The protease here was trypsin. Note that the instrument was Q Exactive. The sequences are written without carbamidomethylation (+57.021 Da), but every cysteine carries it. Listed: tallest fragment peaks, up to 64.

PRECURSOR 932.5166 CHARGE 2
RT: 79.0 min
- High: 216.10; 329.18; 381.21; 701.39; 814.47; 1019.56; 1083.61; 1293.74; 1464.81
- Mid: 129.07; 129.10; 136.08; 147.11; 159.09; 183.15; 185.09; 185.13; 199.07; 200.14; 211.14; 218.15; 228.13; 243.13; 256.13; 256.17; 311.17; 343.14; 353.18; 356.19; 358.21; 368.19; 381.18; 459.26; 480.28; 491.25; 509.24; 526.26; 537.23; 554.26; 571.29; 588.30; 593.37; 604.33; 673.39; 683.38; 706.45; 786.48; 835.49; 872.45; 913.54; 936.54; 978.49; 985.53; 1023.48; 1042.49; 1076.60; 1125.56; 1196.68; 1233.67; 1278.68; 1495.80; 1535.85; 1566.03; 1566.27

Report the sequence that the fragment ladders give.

The uncharged mass of the precursor at m/z 932.5166 (2+) is 1863.019 Da.

y-ion ladder, read starting at the C-terminus, from H2O plus a proton (19.018):
y1 147.11: +128.09 = K
y2 218.15: +71.04 = A
y3 381.21: +163.06 = Y
y4 480.28: +99.07 = V
y5 593.37: +113.09 = L/I
y6 706.45: +113.08 = L/I
y7 835.49: +129.04 = E
y8 936.54: +101.05 = T
y9 1083.61: +147.07 = F
y10 1196.68: +113.07 = L/I
y11 1293.74: +97.06 = P
y13 1464.81: +171.07 = tentatively G + N, order unknown
y14 1535.85: +71.04 = A
MH+ exceeds the last y ion by 328.18, corresponding to an unresolved gap

The b ladder begins at 1.007 (a proton) and is read from the N-terminus:
b2 216.10: +215.09 = tentatively N + T, or Q + S, order unknown
b3 329.18: +113.08 = L/I
b? 571.29: +242.11 = tentatively E + L/I, or N + Q, order unknown

These steps get as far as {215.09}LA{171.07}PLFTELLVYAK, leaving the gaps open. Any L could be I.

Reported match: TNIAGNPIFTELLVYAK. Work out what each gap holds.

215.09: TN, 215.091 by calculation
171.07: GN, 171.064 by calculation
Total: 1863.014 Da calculated, 1863.019 Da from the precursor.

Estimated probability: 0.99
Annotated peaks: 129.07 is int. AG, 129.10 is y(1)-H2O, 136.08 is Imm-Y, 147.11 is y(1), 183.15 is int. PI-CO, 185.13 is int. IA, 199.07 is b(2)-NH3, 200.14 is y(2)-H2O, 211.14 is int. PI, 216.10 is b(2), 218.15 is y(2), 228.13 is int. NI, 243.13 is int. EL, 311.17 is b(3)-H2O, 329.18 is b(3), 356.19 is int. NIAG, 358.21 is int. PIF, 381.21 is y(3), 459.26 is int. PIFT, 480.28 is y(4), 491.25 is int. IFTE, 554.26 is b(6)-NH3, 571.29 is b(6), 588.30 is int. PIFTE, 593.37 is y(5), 701.39 is int. PIFTEL, 706.45 is y(6), 835.49 is y(7), 936.54 is y(8), 1083.61 is y(9), 1196.68 is y(10), 1293.74 is y(11), 1464.81 is y(13), 1535.85 is y(14)